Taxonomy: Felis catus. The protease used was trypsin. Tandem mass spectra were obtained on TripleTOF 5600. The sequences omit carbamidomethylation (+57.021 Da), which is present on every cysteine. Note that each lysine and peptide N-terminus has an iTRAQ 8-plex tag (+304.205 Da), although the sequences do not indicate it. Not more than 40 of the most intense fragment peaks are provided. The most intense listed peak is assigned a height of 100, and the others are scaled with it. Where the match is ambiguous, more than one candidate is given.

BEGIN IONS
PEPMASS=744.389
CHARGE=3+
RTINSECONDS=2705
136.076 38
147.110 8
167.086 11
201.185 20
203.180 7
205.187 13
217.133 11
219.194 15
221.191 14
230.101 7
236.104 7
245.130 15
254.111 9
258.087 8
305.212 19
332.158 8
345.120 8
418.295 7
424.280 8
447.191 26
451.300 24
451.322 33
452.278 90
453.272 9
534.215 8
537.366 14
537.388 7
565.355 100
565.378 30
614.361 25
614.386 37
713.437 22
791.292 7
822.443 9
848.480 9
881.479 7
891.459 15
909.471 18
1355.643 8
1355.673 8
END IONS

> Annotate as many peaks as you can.
y1 (451.322), y2 (614.386), y3 (713.437), b1 (452.278), b2 (565.355), b4 (822.443), b5 (909.471), b9 (1355.673), b5-H2O (891.459), a1 (424.280), a2 (537.366), a5 (881.479), int. PC (258.087), int. SPF (332.158), int. PCS (345.120), imm. Y (136.076), cleaved tag (305.212)

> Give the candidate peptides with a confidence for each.
FIPCSPFSDYVYK (confident)

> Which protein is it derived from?
Amidohydrolase-related domain-containing protein (DPYSL3, A0ABI7Z0G8), residues 585 to 597.

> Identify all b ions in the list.
b1, b2, b4, b5 and b9.

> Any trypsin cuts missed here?
No site was missed.

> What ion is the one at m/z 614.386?
m/z 614.386 is identified as y2, representing the last 2 residues (YK), charge 1+.